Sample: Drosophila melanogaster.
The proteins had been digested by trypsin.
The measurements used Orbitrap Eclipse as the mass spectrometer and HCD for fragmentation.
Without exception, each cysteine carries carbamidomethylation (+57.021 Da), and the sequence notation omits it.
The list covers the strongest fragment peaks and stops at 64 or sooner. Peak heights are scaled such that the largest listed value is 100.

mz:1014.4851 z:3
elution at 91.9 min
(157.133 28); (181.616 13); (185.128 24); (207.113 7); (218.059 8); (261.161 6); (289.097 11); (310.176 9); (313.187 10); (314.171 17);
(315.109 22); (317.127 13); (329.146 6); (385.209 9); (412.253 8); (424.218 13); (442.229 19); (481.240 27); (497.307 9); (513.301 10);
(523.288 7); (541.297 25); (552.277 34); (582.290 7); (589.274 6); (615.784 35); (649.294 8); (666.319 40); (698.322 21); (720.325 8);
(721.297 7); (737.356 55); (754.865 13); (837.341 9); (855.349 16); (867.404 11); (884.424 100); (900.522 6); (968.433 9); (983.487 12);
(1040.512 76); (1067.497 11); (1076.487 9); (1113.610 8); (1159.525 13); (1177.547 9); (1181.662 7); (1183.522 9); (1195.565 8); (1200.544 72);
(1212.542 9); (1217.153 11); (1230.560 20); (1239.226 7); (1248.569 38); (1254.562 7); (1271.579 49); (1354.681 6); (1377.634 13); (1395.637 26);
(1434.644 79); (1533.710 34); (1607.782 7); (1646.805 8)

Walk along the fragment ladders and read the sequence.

Charge 3+ and m/z 1014.4851 put the neutral mass of the precursor at 3040.433 Da.

y ladder (C-terminus first), start = water + proton (19.018):
y2 310.176: +291.158 = a gap consistent with K + Y
y3 424.218: +114.042 = N
y4 481.240: +57.022 = G
y5 552.277: +71.037 = A
y6 666.319: +114.042 = N
y7 737.356: +71.037 = A
y8 884.424: +147.068 = F
y9 983.487: +99.063 = V
y10 1040.512: +57.025 = G
y11 1200.544: +160.032 = C(+57.02)
y12 1271.579: +71.035 = A
y13 1434.644: +163.065 = Y
y14 1533.710: +99.066 = V
y15 1646.805: +113.095 = L/I
What remains between the final y ion and the whole peptide (MH+)? 1394.64 = an unassigned stretch

In the b series, reading runs from the N-terminus and begins at a proton (1.007):
b2 185.128: +184.121 = a gap consistent with A + L/I
b3 314.171: +129.043 = E
b4 385.209: +71.038 = A
b5 442.229: +57.020 = G
b6 541.297: +99.068 = V
b 1076.487: +535.190 = an unassigned stretch
b 1248.569: +172.082 = a gap consistent with A + T
b 1395.637: +147.068 = F
b 1607.782: +212.145 = a gap consistent with L/I + V

These singly charged ions give only part of the sequence: [184.121]EAGV[535.190][172.082]FLVYACGVFANAGN[291.158]. Leu and Ile weigh the same, so both are written L.

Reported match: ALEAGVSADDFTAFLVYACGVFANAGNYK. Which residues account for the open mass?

184.121: AL, 184.121 by calculation
535.190: SADDF, 535.191 by calculation
172.082: TA, 172.085 by calculation
291.158: YK, 291.158 by calculation
Its calculated mass is 3040.428 Da, and the precursor gives 3040.433.

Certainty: 99%
Fragment matches:
* 157.133 = a2
* 185.128 = b2
* 218.059 = int. CG
* 261.161 = int. FL
* 289.097 = int. ACG
* 310.176 = y2
* 314.171 = b3
* 317.127 = int. CGV
* 385.209 = b4
* 424.218 = y3
* 442.229 = b5
* 481.240 = y4
* 513.301 = a6
* 523.288 = b6-H2O
* 541.297 = b6
* 552.277 = y5
* 649.294 = y6-NH3
* 666.319 = y6
* 720.325 = y7-NH3
* 737.356 = y7
* 867.404 = y8-NH3
* 884.424 = y8
* 983.487 = y9
* 1040.512 = y10
* 1076.487 = b11
* 1159.525 = b12-H2O
* 1183.522 = y11-NH3
* 1200.544 = y11
* 1230.560 = b13-H2O
* 1248.569 = b13
* 1254.562 = y12-NH3
* 1271.579 = y12
* 1377.634 = b14-H2O
* 1395.637 = b14
* 1434.644 = y13
* 1533.710 = y14
* 1607.782 = b16
* 1646.805 = y15